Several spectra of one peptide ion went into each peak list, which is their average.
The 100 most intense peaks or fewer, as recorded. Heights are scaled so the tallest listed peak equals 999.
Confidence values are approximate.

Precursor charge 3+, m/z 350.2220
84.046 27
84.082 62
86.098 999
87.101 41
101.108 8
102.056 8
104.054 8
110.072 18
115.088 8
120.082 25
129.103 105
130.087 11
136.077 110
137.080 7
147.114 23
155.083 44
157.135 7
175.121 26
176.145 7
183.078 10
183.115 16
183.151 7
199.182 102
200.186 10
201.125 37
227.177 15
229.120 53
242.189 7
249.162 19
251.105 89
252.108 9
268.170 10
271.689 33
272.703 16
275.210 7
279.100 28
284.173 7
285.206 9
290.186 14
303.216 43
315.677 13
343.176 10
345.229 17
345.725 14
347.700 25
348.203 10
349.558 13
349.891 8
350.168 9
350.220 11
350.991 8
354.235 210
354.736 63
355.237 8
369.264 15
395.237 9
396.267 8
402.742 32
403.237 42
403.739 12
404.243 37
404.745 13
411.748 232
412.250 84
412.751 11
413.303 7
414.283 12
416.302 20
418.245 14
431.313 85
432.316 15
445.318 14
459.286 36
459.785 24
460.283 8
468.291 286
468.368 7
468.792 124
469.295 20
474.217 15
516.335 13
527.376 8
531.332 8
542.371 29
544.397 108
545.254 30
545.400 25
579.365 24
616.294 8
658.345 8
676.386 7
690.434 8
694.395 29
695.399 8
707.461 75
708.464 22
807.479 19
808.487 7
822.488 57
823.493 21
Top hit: LLDYLKRK
Certainty: 0.99
Monoisotopic mass: 1047.6441 Da; Matched intensity: 82%; Bonds covered: 7 of 7; Protein match: Small ribosomal subunit protein uS15 (rpsO, P0ADZ4); Stretches of unproven order: none
Labelled peaks:
147.114 y1
303.216 y2
431.313 y3
544.397 y4
272.703 y4²⁺
707.461 y5
354.235 y5²⁺
822.488 y6
411.748 y6²⁺
468.291 y7²⁺
227.177 b2
129.103 y1-H2O
130.087 y1-NH3
285.206 y2-H2O
413.303 y3-H2O
414.283 y3-NH3
690.434 y5-NH3
345.725 y5-NH3²⁺
402.742 y6-H2O²⁺
403.237 y6-NH3²⁺
459.286 y7-H2O²⁺
199.182 a2
350.220 precursor³⁺
201.125 internal LD-CO
229.120 internal LD
242.189 internal LK
251.105 internal DY-CO
279.100 internal DY
84.082 imm(K-NH3)
86.098 imm(L/I)
101.108 imm(K)
136.077 imm(Y)
87.101 imm(L/I) M+1
137.080 imm(Y) M+1
200.186 a2 M+1
252.108 internal DY-CO M+1
354.736 y5²⁺ M+1
355.237 y5²⁺ M+2
403.739 y6-NH3²⁺ M+1
412.250 y6²⁺ M+1
412.751 y6²⁺ M+2
432.316 y3 M+1
459.785 y7-H2O²⁺ M+1
460.283 y7-H2O²⁺ M+2
468.792 y7²⁺ M+1
469.295 y7²⁺ M+2
545.400 y4 M+1
708.464 y5 M+1
823.493 y6 M+1

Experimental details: Sample species: Escherichia coli. Precursor fragmentation: HCD.